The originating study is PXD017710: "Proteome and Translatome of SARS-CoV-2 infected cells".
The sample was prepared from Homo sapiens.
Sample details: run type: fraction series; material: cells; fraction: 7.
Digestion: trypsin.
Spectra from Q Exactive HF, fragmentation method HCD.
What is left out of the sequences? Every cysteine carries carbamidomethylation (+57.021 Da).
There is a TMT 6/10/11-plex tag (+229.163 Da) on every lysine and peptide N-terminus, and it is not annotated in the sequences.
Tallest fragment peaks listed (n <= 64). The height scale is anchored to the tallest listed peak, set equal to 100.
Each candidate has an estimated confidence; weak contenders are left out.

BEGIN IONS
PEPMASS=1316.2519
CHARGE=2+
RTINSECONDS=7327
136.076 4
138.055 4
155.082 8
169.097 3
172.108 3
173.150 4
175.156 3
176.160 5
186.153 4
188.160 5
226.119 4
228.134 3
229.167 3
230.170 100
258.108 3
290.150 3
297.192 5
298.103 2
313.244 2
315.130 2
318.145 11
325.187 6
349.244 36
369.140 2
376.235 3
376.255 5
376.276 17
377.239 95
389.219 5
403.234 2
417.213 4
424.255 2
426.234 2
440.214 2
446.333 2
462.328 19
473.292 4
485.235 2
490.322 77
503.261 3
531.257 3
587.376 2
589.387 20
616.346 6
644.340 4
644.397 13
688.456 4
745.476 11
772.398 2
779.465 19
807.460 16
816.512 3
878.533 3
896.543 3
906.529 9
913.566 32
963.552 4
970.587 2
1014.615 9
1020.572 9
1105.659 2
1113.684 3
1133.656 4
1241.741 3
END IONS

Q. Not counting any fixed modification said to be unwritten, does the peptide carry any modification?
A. No reportable modification.

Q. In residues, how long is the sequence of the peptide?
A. A total of 22 residues.

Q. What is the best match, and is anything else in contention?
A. FLPGYVGGIQEGAVTPAGVVNK (99%)

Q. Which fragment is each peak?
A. immonium Y (136.076), int PG (155.082), int PA (169.097), int PAG (226.119), int GGI (228.134), whole tag (230.170), int QE (258.108), int QEG (315.130), int PGY (318.145), int PAGV (325.187), a1 (349.244), y1 (376.276), b1 (377.239), int PGYV (417.213), int PAGVV (424.255), a2 (462.328), y2-NH3 (473.292), b2 (490.322), int PGYVGG (531.257), b3 (587.376), y3 (589.387), b4 (644.397), y4 (688.456), y5 (745.476), a5 (779.465), b5 (807.460), y6 (816.512), a6 (878.533), y7-NH3 (896.543), b6 (906.529), y7 (913.566), b7 (963.552), y8 (1014.615), b8 (1020.572), a9 (1105.659), y9 (1113.684), b9 (1133.656), y11 (1241.741)

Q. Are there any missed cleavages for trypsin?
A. No missed sites.

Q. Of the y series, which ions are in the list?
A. y1, y3, y4, y5, y6, y7, y8, y9 and y11.

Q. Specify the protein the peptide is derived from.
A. 7-dehydrocholesterol reductase (DHCR7, Q9UBM7), residues 121 to 142.

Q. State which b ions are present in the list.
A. b1, b2, b3, b4, b5, b6, b7, b8 and b9.